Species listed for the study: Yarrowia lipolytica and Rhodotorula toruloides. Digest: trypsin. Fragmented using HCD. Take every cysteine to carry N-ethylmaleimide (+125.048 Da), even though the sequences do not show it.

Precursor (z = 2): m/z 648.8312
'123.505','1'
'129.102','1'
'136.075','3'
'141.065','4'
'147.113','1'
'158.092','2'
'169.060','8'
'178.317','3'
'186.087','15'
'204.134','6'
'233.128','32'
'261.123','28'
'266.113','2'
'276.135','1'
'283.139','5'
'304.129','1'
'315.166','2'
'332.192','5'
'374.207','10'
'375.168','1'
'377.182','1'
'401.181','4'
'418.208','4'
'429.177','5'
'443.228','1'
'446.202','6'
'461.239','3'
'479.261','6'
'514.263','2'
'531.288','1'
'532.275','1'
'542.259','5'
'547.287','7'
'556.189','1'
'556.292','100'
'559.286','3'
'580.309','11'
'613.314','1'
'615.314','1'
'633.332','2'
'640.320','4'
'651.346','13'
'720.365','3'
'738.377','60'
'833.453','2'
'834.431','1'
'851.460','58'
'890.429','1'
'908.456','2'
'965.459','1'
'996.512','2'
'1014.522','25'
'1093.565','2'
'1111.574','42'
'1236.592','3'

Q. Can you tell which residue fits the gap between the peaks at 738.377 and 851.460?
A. The gap equals 113.083 and corresponds to leucine or isoleucine (L/I), which has a residue mass of 113.084.

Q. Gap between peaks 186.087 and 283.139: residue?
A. A gap of 97.052 fits proline (P), residue mass 97.053.

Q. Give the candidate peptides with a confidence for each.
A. ANPYLSATFQGK [0.99]

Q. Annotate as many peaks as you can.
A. 147.11 [y1], 204.13 [y2], 332.19 [y3], 479.26 [y4], 580.31 [y5], 651.35 [y6], 738.38 [y7], 851.46 [y8], 1014.52 [y9], 1111.57 [y10], 556.29 [y10(2+)], 613.31 [y11(2+)], 186.09 [b2], 283.14 [b3], 446.20 [b4], 559.29 [b5], 129.10 [y1-H2O], 315.17 [y3-NH3], 633.33 [y6-H2O], 720.37 [y7-H2O], 833.45 [y8-H2O], 834.43 [y8-NH3], 996.51 [y9-H2O], 1093.57 [y10-H2O], 547.29 [y10-H2O(2+)], 169.06 [b2-NH3], 266.11 [b3-NH3], 429.18 [b4-NH3], 542.26 [b5-NH3], 158.09 [a2], 418.21 [a4], 531.29 [a5], 640.32 [precursor-NH3(2+)], 233.13 [int. PY-CO], 261.12 [int. PY], 276.14 [int. FQ], 374.21 [int. PYL], 375.17 [int. NPY], 377.18 [int. TFQ], 461.24 [int. PYLS], 532.28 [int. PYLSA], 136.08 [imm Y]

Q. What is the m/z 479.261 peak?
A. The signal at m/z 479.261 is annotated y4: the last 4 residues (FQGK), charge 1+.

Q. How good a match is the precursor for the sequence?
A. By calculation the m/z is 648.8328, which means an error of -2.4 ppm.

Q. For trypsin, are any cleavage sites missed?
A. No.